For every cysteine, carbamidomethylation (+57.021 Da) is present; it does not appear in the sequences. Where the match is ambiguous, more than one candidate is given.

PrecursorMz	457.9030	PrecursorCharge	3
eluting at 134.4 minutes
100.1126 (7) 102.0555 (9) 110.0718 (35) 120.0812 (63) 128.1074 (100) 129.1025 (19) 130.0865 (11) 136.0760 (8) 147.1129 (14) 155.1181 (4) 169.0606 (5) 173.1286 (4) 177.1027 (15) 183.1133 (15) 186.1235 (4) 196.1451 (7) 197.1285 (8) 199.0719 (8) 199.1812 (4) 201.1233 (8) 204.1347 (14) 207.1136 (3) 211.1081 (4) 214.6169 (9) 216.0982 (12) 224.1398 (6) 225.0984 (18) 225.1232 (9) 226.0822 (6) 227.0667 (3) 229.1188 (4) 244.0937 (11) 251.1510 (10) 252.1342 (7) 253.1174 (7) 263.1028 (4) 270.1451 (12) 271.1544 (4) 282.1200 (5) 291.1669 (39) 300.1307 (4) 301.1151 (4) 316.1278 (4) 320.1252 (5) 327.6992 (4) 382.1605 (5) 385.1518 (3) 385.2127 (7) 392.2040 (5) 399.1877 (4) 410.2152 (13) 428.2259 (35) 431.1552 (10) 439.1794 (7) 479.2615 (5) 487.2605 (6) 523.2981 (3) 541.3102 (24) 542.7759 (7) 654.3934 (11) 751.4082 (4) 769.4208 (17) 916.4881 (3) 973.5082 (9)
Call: (+42.01)-INEGFDLLHSGK (high)
Mods: acetylation on the N-terminus; Theoretical neutral mass: 1370.6830 Da; Precursor mass error: +3.0 ppm; Explained intensity: 81%; Precursor neutral mass: 1370.687 Da; Residues whose order the peaks leave open: I1-N2
Peak labels: 128.1074 a1, 120.0812 imm F, 291.1669 y3, 110.0718 imm H, 428.2259 y4, 541.3102 y5, 129.1025 y1-H2O, 225.0984 int(HS), 769.4208 y7, 147.1129 y1, 204.1347 y2, 410.2152 y4-H2O, 216.0982 int(NE-CO), 270.1451 b2, 654.3934 y6, 244.0937 int(NE), 130.0865 y1-NH3, 251.1510 int(LH), 102.0555 imm E, 973.5082 y9, 214.6169 y4(2+), 201.1233 int(DL-CO), 252.1342 b2-H2O, 439.1794 b4-NH3, 542.7759 y10-H2O(2+), 385.2127 y7(2+), 253.1174 b2-NH3, 487.2605 y9(2+), 226.0822 int(NE-H2O), 320.1252 int(GFD), 282.1200 int(HSG), 382.1605 b3-NH3, 479.2615 int(DLLH), 301.1151 int(NEG), 229.1188 int(DL), 399.1877 b3, 263.1028 int(FD), 751.4082 y7-H2O, 327.6992 y6(2+), 186.1235 y2-H2O, 916.4881 y8, 523.2981 y5-H2O

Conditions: The sample was obtained from Homo sapiens. Sample details: method: Q Exactive, LC-MS/MS. Protease: trypsin. Fragmentation mode: HCD.